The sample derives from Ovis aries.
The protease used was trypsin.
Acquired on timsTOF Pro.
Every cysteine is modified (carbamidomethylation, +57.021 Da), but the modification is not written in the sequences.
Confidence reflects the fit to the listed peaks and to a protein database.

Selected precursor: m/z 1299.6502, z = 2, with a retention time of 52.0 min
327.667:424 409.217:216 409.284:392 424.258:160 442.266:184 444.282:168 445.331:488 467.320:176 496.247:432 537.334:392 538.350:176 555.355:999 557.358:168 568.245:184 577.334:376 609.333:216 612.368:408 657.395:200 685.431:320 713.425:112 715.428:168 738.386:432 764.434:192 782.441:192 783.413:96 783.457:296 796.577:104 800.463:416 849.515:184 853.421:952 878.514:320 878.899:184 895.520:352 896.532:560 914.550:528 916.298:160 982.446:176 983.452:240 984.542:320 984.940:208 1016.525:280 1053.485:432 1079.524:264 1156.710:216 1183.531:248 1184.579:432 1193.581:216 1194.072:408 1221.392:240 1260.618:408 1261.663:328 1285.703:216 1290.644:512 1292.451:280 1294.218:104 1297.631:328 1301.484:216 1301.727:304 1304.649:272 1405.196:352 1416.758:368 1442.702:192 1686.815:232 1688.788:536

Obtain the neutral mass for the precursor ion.
Using (m/z − 1.00728) × 2, the mass is 2597.286 Da.

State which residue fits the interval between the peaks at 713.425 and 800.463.
The observed gap, 87.038, agrees with the residue mass of serine (S), 87.032.

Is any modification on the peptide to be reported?
No, none to report.

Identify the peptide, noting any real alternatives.
VLTQIGTSIQDFIEAEDELSSFR
Reliability: high

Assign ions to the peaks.
ion	m/z
y3	409.217
b4-18	424.258
b4	442.266
y4	496.247
b5-18	537.334
b5	555.355
y5	609.333
b6	612.368
b7	713.425
y6	738.386
b8-18	782.441
b8-17	783.413
b8	800.463
y7	853.421
b9-18	895.520
y8	982.446
y9	1053.485
y21-18^2+	1184.579
y21^2+	1193.581
y21^2+ M+1	1194.072
b12-18	1285.703
parent-18^2+	1290.644
b13	1416.758
y12	1442.702

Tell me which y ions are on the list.
y3, y4, y5, y6, y7, y8, y9, y12 and y21.

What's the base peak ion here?
The ion at m/z 555.355 is b5, corresponding to the first 5 residues (VLTQI), charge 1+.